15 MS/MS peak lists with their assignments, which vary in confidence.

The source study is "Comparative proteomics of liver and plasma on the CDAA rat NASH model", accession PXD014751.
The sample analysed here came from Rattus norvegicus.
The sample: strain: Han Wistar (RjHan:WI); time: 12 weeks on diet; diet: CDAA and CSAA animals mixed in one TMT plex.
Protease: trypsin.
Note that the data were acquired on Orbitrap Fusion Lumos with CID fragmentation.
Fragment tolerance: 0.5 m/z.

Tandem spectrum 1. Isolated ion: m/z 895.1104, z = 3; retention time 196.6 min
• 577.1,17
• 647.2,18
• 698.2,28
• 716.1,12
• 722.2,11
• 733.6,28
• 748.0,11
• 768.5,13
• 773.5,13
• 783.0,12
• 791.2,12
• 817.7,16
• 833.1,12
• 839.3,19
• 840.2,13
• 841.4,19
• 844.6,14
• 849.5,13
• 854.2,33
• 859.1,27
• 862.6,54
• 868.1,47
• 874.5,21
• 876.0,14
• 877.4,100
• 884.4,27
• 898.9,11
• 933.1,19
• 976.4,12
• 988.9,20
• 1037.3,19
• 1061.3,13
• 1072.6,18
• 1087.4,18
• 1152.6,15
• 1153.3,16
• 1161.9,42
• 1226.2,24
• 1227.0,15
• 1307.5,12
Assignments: 577.1 [b8 2+] | 733.6 [b11 2+] | 854.2 [b13 2+] | 933.1 [b15 2+] | 976.4 [b16 2+] | 1152.6 [b8] | 1161.9 [b20 2+] | 1226.2 [b21 2+]
Call: [+229.1629]-NHEEEVQGLEAQIASSGLTVEVD (moderate)
Precursor neutral mass: 2682.309 Da

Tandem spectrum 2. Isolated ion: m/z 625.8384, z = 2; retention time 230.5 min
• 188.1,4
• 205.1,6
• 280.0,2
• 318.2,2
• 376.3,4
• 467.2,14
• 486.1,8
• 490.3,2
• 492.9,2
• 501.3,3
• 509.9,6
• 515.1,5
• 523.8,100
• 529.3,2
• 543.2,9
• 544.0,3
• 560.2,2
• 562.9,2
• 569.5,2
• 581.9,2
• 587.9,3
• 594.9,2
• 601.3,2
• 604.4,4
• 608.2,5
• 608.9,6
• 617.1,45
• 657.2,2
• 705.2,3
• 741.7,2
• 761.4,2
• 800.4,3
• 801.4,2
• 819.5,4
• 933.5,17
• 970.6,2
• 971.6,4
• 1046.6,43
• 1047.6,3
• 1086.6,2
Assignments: 188.1 [y1-NH3] | 205.1 [y1] | 318.2 [y2] | 490.3 [b2] | 604.4 [b3] | 617.1 [p-H2O 2+] | 819.5 [b5] | 933.5 [b6] | 1046.6 [b7] | 1047.6 [b7 13C]
Call: [+229.1629]-IFNTNNLW (very strong)
Precursor error: -2.8 ppm; From protein: UTP--glucose-1-phosphate uridylyltransferase (Ugp2, A0A9K3Y8H8); Organism: Rattus norvegicus; Precursor neutral mass: 1249.662 Da; Stretches of unproven order: I1-F2, T4-N5

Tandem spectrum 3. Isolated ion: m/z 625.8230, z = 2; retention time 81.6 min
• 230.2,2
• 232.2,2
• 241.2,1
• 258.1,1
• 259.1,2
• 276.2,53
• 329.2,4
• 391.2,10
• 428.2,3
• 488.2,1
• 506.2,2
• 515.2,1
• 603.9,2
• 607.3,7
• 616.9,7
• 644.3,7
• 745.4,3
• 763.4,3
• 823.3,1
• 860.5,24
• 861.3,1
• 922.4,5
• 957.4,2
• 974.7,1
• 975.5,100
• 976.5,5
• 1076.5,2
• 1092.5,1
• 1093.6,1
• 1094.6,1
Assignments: 276.2 [y2] | 329.2 [b1] | 391.2 [y3] | 428.2 [b2] | 607.3 [y5] | 616.9 [p-H2O 2+] | 644.3 [b4] | 745.4 [b5] | 860.5 [b6] | 861.3 [b6 13C] | 922.4 [y8] | 957.4 [b7-H2O] | 975.5 [b7] | 976.5 [b7 13C] | 1076.5 [b8]
Call: [+229.1629]-VVSETN[+0.9840]DTR (very strong)
Precursor error: -3.1 ppm; Precursor neutral mass: 1249.631 Da; Stretches of unproven order: S3-E4

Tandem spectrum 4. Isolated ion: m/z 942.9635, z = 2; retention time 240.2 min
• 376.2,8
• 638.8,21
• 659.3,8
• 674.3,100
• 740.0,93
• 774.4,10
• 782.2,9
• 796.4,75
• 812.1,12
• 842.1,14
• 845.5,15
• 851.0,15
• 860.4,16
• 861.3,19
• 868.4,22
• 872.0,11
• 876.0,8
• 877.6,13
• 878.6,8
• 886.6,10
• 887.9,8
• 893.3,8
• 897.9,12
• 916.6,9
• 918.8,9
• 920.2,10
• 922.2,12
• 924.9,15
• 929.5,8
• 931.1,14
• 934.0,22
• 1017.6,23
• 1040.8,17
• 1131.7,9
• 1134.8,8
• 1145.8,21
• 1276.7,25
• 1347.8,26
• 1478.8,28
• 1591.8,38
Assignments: 659.3 [b4] | 774.4 [b5] | 845.5 [b6] | 868.4 [y7] | 929.5 [b7-NH3] | 934.0 [p-H2O 2+] | 1017.6 [b8] | 1145.8 [b9] | 1276.7 [b10] | 1347.8 [b11] | 1478.8 [b12] | 1591.8 [b13]
Call: [+229.1629]-VAMQDATAQMAMLQF (very strong)
Precursor error: -1.2 ppm; From protein: Aconitate hydratase, mitochondrial (Aco2, Q9ER34); Organism: Rattus norvegicus; Precursor neutral mass: 1883.912 Da; Stretches of unproven order: V1-Q4, T7-A8, Q14-F15

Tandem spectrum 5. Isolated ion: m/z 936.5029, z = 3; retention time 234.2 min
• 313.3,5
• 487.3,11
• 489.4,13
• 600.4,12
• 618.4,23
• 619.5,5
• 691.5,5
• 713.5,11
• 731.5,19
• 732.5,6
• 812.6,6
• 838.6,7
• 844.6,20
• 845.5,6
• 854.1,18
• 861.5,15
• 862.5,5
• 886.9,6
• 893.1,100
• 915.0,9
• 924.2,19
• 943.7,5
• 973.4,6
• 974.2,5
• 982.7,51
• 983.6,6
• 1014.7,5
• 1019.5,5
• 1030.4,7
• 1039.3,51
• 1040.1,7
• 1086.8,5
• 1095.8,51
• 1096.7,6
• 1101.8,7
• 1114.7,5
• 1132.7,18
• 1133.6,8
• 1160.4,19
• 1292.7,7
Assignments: 489.4 [y2] | 600.4 [y3-H2O] | 618.4 [y3] | 619.5 [y3 13C] | 691.5 [b4] | 713.5 [y4-H2O] | 731.5 [y4] | 732.5 [y4 13C] | 838.6 [y15 2+] | 844.6 [y5] | 845.5 [y5 13C] | 854.1 [b16 2+] | 861.5 [b6] | 862.5 [b6 13C] | 924.2 [b18-H2O 2+] | 943.7 [y6] | 982.7 [b19 2+] | 1014.7 [y7] | 1019.5 [b8] | 1039.3 [b20 2+] | 1086.8 [b21-H2O 2+] | 1095.8 [b21 2+] | 1101.8 [y8] | 1114.7 [b9-H2O] | 1132.7 [b9 or y21 2+] | 1160.4 [b22 2+] | 1292.7 [b10]
Call: [+229.1629]-QGEFGLASIC[+57.0215]N[+0.9840]GGGGASAVLIEK[+229.1629]L (moderate)
Precursor neutral mass: 2806.487 Da

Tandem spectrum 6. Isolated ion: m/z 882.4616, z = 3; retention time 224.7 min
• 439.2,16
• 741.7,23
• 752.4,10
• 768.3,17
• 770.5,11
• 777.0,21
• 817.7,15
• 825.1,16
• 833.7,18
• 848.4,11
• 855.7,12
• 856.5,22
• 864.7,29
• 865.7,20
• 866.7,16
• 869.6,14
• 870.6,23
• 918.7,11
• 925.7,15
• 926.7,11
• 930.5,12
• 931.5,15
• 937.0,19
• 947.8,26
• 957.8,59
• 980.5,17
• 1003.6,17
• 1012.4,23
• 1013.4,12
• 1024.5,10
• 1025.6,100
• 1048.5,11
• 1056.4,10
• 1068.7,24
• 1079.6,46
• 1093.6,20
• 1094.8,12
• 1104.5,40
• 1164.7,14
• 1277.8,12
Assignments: 439.2 [y3] | 741.7 [b10 2+] | 752.4 [y6] | 777.0 [b11 2+] | 833.7 [b12 2+] | 848.4 [y7-NH3] | 925.7 [y14 2+] | 947.8 [b14 2+] | 980.5 [y8] | 1012.4 [b15 2+] | 1068.7 [b16 2+] | 1093.6 [y9] | 1104.5 [b17 2+] | 1164.7 [y10] | 1277.8 [y11]
Call: DYQELM[+15.9949]NTK[+229.1629]LALDLEIATYR (very strong)
Precursor error: +0.3 ppm; From protein: Keratin, type II cytoskeletal 1 (KRT1, P04264); Organism: Homo sapiens; Precursor neutral mass: 2644.363 Da; Stretches of unproven order: D1-M6, N7-K9, D13-L14, T18-R20

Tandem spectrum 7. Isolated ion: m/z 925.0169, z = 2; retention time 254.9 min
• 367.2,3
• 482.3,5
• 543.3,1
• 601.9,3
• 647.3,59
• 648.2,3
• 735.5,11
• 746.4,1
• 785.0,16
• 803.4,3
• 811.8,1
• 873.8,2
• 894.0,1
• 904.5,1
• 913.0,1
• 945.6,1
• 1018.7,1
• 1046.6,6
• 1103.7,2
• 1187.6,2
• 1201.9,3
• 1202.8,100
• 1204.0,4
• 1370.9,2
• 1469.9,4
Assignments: 647.3 [y6] | 648.2 [y6 13C] | 735.5 [b12 2+] | 785.0 [b13 2+] | 803.4 [y8] | 945.6 [b6] | 1046.6 [b7] | 1103.7 [b8] | 1202.8 [b9] | 1204.0 [b9 13C] | 1370.9 [b11] | 1469.9 [b12]
Call: [+229.1629]-VILQDFTGVPAVVDF (strong)
Precursor error: -2.3 ppm; From protein: Cytoplasmic aconitate hydratase (Aco1, Q63270); Organism: Rattus norvegicus; Precursor neutral mass: 1848.019 Da; Stretches of unproven order: V1-F6, P10-A11, D14-F15

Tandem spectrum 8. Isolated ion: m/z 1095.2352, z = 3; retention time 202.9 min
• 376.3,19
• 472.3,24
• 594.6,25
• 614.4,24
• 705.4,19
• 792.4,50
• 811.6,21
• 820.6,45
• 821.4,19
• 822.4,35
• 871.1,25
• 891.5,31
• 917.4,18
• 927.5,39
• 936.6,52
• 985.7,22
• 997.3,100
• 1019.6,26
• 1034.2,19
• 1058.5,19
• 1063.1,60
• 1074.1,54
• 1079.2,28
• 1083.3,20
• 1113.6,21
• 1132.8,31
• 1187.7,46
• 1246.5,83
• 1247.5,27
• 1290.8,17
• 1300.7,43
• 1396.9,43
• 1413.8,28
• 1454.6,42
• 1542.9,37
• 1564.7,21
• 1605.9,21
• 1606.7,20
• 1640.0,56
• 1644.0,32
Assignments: 376.3 [y1] | 472.3 [b2] | 594.6 [b9 2+] | 614.4 [y3] | 811.6 [y12-H2O 2+] | 820.6 [y12 2+] | 822.4 [b13 2+] | 871.1 [y13 2+ or b14 2+] | 927.5 [b7] | 985.7 [y6] | 1058.5 [b8] | 1113.6 [y7] | 1187.7 [b9] | 1300.7 [b10] | 1413.8 [b11] | 1454.6 [b24 2+] | 1542.9 [y11 or b12] | 1640.0 [y12] | 1644.0 [b13]
Call: [+229.1629]-NQPGSTLMEILETPATEQQELEHTK[+229.1629] at M+1 (very strong)
From protein: IQ motif containing GTPase activating protein 2 (Iqgap2, A0A8I6AM38); Organism: Rattus norvegicus; Precursor neutral mass: 3282.684 Da (M+1 peak); Stretches of unproven order: N1-Q2, P3-L7, E12-T13, P14-Q18, E20-E22, H23-T24

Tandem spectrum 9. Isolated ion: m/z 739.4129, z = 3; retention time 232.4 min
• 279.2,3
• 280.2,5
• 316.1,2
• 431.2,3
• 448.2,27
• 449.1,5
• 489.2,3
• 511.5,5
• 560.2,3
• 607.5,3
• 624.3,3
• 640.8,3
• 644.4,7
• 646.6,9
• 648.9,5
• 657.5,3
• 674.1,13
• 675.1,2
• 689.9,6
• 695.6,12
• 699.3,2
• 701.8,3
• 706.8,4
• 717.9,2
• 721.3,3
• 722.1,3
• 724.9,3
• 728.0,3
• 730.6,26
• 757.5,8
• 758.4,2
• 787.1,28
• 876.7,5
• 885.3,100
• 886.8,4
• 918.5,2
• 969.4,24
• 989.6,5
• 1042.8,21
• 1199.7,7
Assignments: 280.2 [y2] | 431.2 [y4-NH3] | 448.2 [y4] | 449.1 [y4 13C] | 511.5 [b8 2+] | 624.3 [b10 2+] | 644.4 [y6] | 646.6 [y12-H2O 2+] | 674.1 [b11 2+] | 730.6 [b12 2+] | 757.5 [y7] | 758.4 [y7 13C] | 787.1 [b13 2+] | 885.3 [b15 2+] | 969.4 [b17 2+] | 1042.8 [b18 2+]
Call: [+229.1629]-HIADLAGNPEVILPVPAFN (very strong)
Precursor error: -1.6 ppm; Precursor neutral mass: 2215.217 Da; Stretches of unproven order: H1-N8, P9-E10, P14-V15, P16-A17

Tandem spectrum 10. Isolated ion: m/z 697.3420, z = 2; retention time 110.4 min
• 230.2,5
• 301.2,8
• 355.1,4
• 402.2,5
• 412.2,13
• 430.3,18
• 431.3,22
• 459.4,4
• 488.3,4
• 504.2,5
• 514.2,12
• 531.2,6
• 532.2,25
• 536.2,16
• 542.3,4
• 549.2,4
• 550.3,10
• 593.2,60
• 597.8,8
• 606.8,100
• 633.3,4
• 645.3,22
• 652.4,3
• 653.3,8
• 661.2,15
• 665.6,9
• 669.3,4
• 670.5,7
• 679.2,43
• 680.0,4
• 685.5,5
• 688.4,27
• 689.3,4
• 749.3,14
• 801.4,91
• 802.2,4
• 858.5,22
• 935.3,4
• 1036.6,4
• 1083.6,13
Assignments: 431.3 [a2] | 488.3 [a3] | 536.2 [y4] | 593.2 [y5] | 645.3 [b4] | 688.4 [p-H2O 2+] | 749.3 [y7] | 801.4 [b6] | 802.2 [b6 13C] | 858.5 [b7] | 935.3 [y9] | 1036.6 [y10] | 1083.6 [b9]
Call: [+229.1629]-QTGEGVGPQEY (very strong)
Precursor error: -2.1 ppm; Precursor neutral mass: 1392.669 Da; Stretches of unproven order: G3-E4, G5-V6, P8-Q9, E10-Y11

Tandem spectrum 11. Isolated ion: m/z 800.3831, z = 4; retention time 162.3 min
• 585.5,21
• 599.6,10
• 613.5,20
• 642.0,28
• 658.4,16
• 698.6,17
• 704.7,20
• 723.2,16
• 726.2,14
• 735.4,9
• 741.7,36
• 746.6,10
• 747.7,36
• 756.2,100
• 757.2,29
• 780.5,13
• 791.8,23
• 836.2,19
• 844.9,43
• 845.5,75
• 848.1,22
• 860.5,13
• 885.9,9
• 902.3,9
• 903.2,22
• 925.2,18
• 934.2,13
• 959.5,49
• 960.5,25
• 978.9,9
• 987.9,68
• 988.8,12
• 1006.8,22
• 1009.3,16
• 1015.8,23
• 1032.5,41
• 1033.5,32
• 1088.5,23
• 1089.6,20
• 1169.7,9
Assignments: 613.5 [b8 2+] | 642.0 [b9 2+] | 658.4 [y5] | 698.6 [b10 2+ or y19-H2O 3+] | 704.7 [y19 3+] | 747.7 [y20 3+] | 756.2 [b11 2+] | 844.9 [y15 2+] | 860.5 [y7] | 902.3 [y16 2+] | 934.2 [b15 2+] | 959.5 [b6] | 960.5 [b6 13C] | 987.9 [y18 2+] | 1015.8 [b16 2+] | 1032.5 [y9] | 1033.5 [y9 13C] | 1088.5 [b7]
Call: [+229.1629]-WEVISDEHGIDPTGTYHGDSDLQLER (very strong)
Precursor error: -2.2 ppm; Precursor neutral mass: 3197.503 Da; Stretches of unproven order: W1-D6, P12-T15, G18-D19, S20-D21, L22-R26

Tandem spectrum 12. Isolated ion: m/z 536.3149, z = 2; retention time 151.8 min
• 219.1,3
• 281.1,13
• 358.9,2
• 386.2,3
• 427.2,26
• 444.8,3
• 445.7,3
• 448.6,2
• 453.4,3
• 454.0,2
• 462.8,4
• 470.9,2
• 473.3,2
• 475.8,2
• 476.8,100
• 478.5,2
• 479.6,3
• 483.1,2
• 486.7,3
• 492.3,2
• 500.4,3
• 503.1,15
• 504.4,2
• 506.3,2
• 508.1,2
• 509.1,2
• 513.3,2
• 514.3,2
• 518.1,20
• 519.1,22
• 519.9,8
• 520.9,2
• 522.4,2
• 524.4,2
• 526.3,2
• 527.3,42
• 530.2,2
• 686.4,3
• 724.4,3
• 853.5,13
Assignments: 219.1 [y2] | 386.2 [b2] | 527.3 [p-H2O 2+] | 686.4 [y6] | 724.4 [b5] | 853.5 [b6]
Call: [+229.1629]-GVPQIEVT (weak)
Precursor neutral mass: 1070.615 Da

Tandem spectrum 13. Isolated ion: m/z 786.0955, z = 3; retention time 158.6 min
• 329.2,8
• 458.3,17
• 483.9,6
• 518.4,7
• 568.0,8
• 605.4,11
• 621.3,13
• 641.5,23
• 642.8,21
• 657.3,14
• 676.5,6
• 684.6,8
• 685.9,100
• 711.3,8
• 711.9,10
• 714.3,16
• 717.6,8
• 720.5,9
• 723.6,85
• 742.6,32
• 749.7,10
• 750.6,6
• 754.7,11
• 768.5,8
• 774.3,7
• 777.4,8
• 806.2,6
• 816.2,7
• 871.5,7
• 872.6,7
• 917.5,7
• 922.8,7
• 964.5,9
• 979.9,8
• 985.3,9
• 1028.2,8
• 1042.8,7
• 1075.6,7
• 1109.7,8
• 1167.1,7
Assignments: 483.9 [b7 2+] | 568.0 [b9-H2O 2+] | 641.5 [b10 2+] | 642.8 [b14 3+] | 685.9 [b15 3+] | 720.5 [b12 2+] | 723.6 [b16 3+] | 742.6 [b17 3+] | 917.5 [y6] | 1028.2 [b15 2+] | 1075.6 [y8]
Call: [+229.1629]-NIIHGSDSVESAEK[+229.1629]EIGL (weak)
Precursor neutral mass: 2355.265 Da

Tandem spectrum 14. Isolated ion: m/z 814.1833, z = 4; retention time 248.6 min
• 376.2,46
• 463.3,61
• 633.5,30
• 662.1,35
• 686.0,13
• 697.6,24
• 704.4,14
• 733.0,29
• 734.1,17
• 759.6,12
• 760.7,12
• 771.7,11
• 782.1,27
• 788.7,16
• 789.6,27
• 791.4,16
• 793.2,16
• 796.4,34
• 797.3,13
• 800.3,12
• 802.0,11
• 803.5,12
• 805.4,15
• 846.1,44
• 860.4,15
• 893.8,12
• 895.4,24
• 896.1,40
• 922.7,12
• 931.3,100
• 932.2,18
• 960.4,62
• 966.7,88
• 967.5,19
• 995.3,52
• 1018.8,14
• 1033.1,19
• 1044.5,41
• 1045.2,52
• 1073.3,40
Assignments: 376.2 [y1] | 463.3 [y2] | 633.5 [y4] | 662.1 [y11 2+] | 697.6 [y12 2+] | 704.4 [y5] | 733.0 [y13 2+ or b12 2+] | 789.6 [b13 2+] | 846.1 [b14 2+] | 895.4 [b15 2+ or y16 2+] | 931.3 [b16 2+] | 966.7 [b17 2+] | 995.3 [b18 2+] | 1044.5 [b19 2+] | 1073.3 [b20 2+]
Call: [+229.1629]-MITGTSQADC[+57.0215]AVLIVAAGVGEFEAGISK[+229.1629] (strong)
Precursor error: -3.0 ppm; Precursor neutral mass: 3252.704 Da; Stretches of unproven order: M1-L13, V15-A16, E21-E23, G25-I26

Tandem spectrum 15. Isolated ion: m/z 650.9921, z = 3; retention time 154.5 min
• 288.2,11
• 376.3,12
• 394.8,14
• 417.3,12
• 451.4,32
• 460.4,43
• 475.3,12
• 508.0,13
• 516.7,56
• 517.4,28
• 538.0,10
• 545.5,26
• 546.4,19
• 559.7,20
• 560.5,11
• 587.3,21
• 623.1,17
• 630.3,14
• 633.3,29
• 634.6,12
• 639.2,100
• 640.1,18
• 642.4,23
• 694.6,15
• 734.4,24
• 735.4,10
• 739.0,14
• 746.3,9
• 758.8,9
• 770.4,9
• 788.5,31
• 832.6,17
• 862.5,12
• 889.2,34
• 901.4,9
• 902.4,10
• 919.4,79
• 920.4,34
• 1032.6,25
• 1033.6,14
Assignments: 288.2 [y2] | 417.3 [y3] | 460.4 [y8 2+] | 508.0 [b7-H2O 2+ or y9-H2O 2+] | 516.7 [y9 2+ or b7 2+] | 545.5 [b8 2+ or a3] | 546.4 [y4] | 633.3 [y11 2+] | 694.6 [b11-H2O 2+] | 734.4 [y6] | 735.4 [y6 13C] | 770.4 [b5-H2O] | 788.5 [b5] | 832.6 [b13 2+] | 862.5 [y7] | 889.2 [b14 2+] | 901.4 [b6-H2O] | 902.4 [b6-NH3 or y8-NH3] | 919.4 [b6 or y8] | 1032.6 [y9 or b7]
Call: [+229.1629]-N[+0.9840]EVNTMLGQSTEELR (weak) / [+229.1629]-NEVN[+0.9840]TMLGQSTEELR (weak)
Precursor neutral mass: 1949.954 Da